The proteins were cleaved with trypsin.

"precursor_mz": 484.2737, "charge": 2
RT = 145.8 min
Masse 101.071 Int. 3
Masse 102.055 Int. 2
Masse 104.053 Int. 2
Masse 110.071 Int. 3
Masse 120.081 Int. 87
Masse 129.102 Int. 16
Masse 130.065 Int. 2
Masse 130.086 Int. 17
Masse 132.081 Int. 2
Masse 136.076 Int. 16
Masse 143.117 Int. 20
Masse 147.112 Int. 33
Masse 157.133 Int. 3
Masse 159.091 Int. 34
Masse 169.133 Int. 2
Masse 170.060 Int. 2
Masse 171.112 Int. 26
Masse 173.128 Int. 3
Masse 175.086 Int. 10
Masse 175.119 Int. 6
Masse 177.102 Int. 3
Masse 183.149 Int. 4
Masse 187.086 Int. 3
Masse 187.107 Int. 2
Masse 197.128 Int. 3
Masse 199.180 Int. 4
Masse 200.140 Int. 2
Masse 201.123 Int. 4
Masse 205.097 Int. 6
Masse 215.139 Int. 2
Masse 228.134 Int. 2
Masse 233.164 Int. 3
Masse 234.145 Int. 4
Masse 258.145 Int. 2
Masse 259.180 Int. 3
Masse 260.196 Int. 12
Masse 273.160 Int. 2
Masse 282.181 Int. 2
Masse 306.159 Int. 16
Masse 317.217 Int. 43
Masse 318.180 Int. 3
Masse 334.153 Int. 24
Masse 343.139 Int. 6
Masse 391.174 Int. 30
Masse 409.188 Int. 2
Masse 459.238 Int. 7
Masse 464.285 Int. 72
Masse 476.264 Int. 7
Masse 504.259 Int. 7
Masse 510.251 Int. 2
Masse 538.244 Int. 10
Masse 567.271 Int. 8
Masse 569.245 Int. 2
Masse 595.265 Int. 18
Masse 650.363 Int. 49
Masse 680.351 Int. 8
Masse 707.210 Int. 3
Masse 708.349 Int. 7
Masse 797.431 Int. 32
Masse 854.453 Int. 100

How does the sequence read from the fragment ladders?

In neutral form, the 2+ precursor at m/z 484.2737 has a mass of 966.533 Da.

y-ion ladder, read starting at the C-terminus, from H2O plus a proton (19.018):
y1 147.112: +128.094 = K
y2 260.196: +113.084 = L/I
y3 317.217: +57.021 = G
y4 464.285: +147.068 = F
y5 650.363: +186.078 = W
y6 797.431: +147.068 = F
y7 854.453: +57.022 = G
Remaining mass between the last y ion and MH+: 113.09 = L/I

Reading from the N-terminal end, the b series starts at a proton (1.007):
b2 171.112: +170.105 = a gap that may be A + V, or G + L/I (this step gives no order)
b3 318.180: +147.068 = F
b4 504.259: +186.079 = W
b6 708.349: +204.090 = a gap that may be F + G (this step gives no order)
Subtract the last b ion from the whole peptide (MH+, less water): 241.18 = a gap that may be K + L/I (this step gives no order)

The peptide comes out as LGFWFGIK, calculated mass 966.533 Da. These steps cannot tell L from I.

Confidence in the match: 99%
Fragment assignments: 854.45 [y7+] | 120.08 [imm(F)] | 464.29 [y4+] | 650.36 [y5+] | 317.22 [y3+] | 159.09 [imm(W)] | 147.11 [y1+] | 797.43 [y6+] | 391.17 [internal-GFW] | 171.11 [b2+] | 334.15 [internal-FW] | 143.12 [a2+] | 130.09 [y1-NH3+] | 129.10 [y1-H2O+] | 306.16 [internal-FW-CO] | 260.20 [y2+] | 538.24 [internal-GFWF] | 680.35 [a6+] | 476.26 [a4+] | 708.35 [b6+] | 504.26 [b4+] | 205.10 [internal-GF] | 318.18 [b3+] | 177.10 [internal-GF-CO]